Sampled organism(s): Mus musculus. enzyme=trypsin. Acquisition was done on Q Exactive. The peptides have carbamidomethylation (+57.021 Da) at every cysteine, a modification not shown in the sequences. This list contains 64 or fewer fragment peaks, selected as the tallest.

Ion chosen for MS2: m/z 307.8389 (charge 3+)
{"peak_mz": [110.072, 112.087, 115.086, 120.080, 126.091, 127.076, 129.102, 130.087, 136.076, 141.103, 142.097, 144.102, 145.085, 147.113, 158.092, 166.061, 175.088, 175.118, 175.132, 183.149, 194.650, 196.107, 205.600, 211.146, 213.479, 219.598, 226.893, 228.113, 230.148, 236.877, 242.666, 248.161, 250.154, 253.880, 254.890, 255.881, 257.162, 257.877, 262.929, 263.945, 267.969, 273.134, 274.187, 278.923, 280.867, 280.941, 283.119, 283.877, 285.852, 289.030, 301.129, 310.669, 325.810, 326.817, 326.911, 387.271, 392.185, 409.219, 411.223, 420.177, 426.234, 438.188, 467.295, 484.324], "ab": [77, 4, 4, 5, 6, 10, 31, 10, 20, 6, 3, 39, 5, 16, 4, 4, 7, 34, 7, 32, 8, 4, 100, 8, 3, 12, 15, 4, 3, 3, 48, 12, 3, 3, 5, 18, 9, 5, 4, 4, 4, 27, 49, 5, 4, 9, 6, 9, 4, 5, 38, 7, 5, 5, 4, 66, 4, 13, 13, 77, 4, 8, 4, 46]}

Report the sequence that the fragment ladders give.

Since the precursor at m/z 307.8389 has charge 3+, its neutral mass is 920.495 Da.

y series from the C-terminal end, starting value H2O + H+ (19.018):
y1 175.118: +156.100 = R
y2 274.187: +99.069 = V
y3 387.271: +113.084 = L/I
y4 484.324: +97.053 = P
Last y ion to whole peptide (MH+): 437.18 = an unread stretch

Here is the b series, read from the N-terminus and starting from a proton (1.007):
b2 301.129: +300.122 = a gap, perhaps H + Y, or N + W
b3 438.188: +137.059 = H

Together the steps give [300.122 Da]HPLVR, with each open stretch written as its mass. Read L as L or I.

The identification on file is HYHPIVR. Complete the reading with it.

HY weighs 300.122, for the gap of 300.122.
Its calculated mass is 920.498 Da, and the precursor gives 920.495.

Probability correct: 98%
Peak labels: Imm-H (110.072), Imm-R-NH3 (112.087), Imm-Y (136.076), y1-NH3 (158.092), y1 (175.118), b3²⁺ (219.598), y4²⁺ (242.666), y2-NH3 (257.162), a2 (273.134), y2 (274.187), b2-H2O (283.119), b2 (301.129), y3 (387.271), b3-H2O (420.177), b3 (438.188), y4-NH3 (467.295), y4 (484.324)